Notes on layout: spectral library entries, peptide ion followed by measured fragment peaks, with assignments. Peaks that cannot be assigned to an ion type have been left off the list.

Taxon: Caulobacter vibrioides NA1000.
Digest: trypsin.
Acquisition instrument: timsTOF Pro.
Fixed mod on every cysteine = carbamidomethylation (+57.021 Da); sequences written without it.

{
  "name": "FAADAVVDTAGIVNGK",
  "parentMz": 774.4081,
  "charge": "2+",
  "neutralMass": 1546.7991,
  "ms2": [[219.112,864,"b2"],[258.107,1858,"internal AAD"],[286.140,671,"internal DAV"],[290.150,922,"b3"],[301.149,1019,"y3-NH3"],[318.177,3020,"y3"],[329.146,2152,"internal AADA"],[345.140,615,"internal DTAG"],[357.177,1243,"internal ADAV"],[377.181,486,"a4"],[387.165,584,"b4-H2O"],[400.220,1225,"y4-NH3"],[405.177,4331,"b4"],[417.246,3735,"y4"],[448.219,2496,"a5"],[458.201,635,"b5-H2O"],[476.214,4575,"b5"],[530.330,659,"y5"],[547.288,1727,"a6"],[557.273,597,"b6-H2O"],[575.282,3869,"b6"],[587.351,3540,"y6"],[658.388,2320,"y7"],[674.350,808,"b7"],[759.438,2724,"y8"],[789.382,354,"b8"],[874.463,6801,"y9"],[973.532,9999,"y10"],[1072.603,3496,"y11"],[1143.637,1384,"y12"],[1258.670,924,"y13"],[1329.702,782,"y14"],[1547.808,350,"prec"]]
}
Assignment confidence: very high

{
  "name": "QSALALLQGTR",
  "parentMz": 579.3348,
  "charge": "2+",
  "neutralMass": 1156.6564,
  "ms2": [[216.099,357,"b2"],[269.122,343,"b3-H2O"],[276.165,314,"y2"],[287.134,1950,"b3"],[333.188,2626,"y3"],[382.211,1875,"b4-H2O"],[383.193,2398,"b4-NH3"],[400.221,461,"b4"],[453.247,516,"b5-H2O"],[454.227,1955,"b5-NH3"],[461.246,3593,"y4"],[471.263,418,"b5"],[557.307,838,"y5-NH3"],[566.332,772,"b6-H2O"],[574.332,7383,"y5"],[670.389,512,"y6-NH3"],[687.416,7960,"y6"],[758.450,9999,"y7"],[871.533,4484,"y8"],[942.572,2997,"y9"],[1029.604,1872,"y10"]]
}
Assignment confidence: very high

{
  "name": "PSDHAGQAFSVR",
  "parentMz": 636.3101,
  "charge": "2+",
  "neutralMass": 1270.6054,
  "ms2": [[361.226,116,"y3"],[437.176,204,"b4"],[491.210,165,"b10-NH3²⁺"],[508.213,310,"b5"],[508.286,355,"y4"],[565.231,197,"b6"],[579.323,308,"y5"],[693.297,297,"b7"],[707.375,131,"y6"],[764.331,127,"b8"],[764.405,1686,"y7"],[835.442,730,"y8"],[972.510,1227,"y9"],[1087.537,629,"y10"],[1156.549,412,"y11-H2O"],[1174.558,1344,"y11"],[1271.617,9999,"prec"]]
}
Assignment confidence: very high